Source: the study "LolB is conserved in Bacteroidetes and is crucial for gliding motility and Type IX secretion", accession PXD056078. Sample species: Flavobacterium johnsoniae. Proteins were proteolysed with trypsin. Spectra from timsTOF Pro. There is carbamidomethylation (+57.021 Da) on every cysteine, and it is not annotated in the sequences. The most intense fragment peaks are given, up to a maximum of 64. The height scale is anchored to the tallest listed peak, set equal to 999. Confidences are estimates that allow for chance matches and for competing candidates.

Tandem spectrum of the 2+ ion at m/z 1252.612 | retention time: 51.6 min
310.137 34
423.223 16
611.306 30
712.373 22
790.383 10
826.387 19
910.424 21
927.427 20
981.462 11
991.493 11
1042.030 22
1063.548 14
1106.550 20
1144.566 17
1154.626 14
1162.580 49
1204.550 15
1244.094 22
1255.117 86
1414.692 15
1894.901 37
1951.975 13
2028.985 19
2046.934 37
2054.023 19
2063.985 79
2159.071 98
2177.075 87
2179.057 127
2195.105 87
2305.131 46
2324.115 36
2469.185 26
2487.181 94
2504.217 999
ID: YLTNVLMHSLQNYTNTSTIQY (prob. 0.45); else YLTNVIMHSLQNYTNTSTIQY (prob. 0.45)
I/L variants: identical fragment masses.
Neutral mass: 2503.209 Da
Labelled peaks for the leading candidate: y2 at 310.14, y3 at 423.22, y5 at 611.31, y7 at 826.39, y8-NH3 at 910.42, y8 at 927.43, y20-NH3++ at 1162.58, y10 at 1204.55, precursor-NH3++ at 1244.09, b12 at 1414.69, b18-H2O at 2063.99, b19-H2O at 2177.08, b19 at 2195.11, b20-H2O at 2305.13, y20-NH3 at 2324.12